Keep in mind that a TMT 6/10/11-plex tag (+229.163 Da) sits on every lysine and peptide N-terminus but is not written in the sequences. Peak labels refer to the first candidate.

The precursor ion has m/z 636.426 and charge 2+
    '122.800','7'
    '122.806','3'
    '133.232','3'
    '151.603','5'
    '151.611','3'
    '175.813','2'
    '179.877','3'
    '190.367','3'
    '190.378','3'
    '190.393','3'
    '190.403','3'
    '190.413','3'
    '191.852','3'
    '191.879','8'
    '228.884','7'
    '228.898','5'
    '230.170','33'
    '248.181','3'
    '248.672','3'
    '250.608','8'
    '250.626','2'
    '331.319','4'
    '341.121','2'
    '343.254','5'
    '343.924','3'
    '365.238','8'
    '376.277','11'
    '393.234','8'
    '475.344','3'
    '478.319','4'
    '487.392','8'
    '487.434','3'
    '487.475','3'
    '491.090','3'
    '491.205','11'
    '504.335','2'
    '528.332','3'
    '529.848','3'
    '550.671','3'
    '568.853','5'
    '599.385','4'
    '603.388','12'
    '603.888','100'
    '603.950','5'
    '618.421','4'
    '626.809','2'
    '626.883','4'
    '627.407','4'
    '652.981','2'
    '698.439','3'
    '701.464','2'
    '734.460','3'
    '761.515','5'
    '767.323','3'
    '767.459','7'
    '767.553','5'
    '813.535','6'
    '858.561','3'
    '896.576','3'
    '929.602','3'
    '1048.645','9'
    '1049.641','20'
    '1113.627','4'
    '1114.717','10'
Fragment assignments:
- 376.277: y1 +K
- 475.344: y2 +V
- 858.561: y7
- 929.602: y8 +A
- 343.254: b1 +L
- 528.332: b4 +AGG
- 627.407: b5 +V
- 698.439: b6 +A
- 896.576: b8 +VV
- 230.170: whole tag
Call: LAGGVAVVK, very likely
Modifications: only the fixed ones
Theoretical neutral mass: 1270.8379 Da
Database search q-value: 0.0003
From protein: Chaperonin GroEL (groL, A0AAP8J127)
Species: Lacticaseibacillus rhamnosus
Observed mass: 1270.837 Da

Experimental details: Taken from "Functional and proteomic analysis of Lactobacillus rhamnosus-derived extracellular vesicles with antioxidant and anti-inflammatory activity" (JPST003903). Sample origin: Lacticaseibacillus rhamnosus. Digestion was done with trypsin. Fragmentation mode: HCD.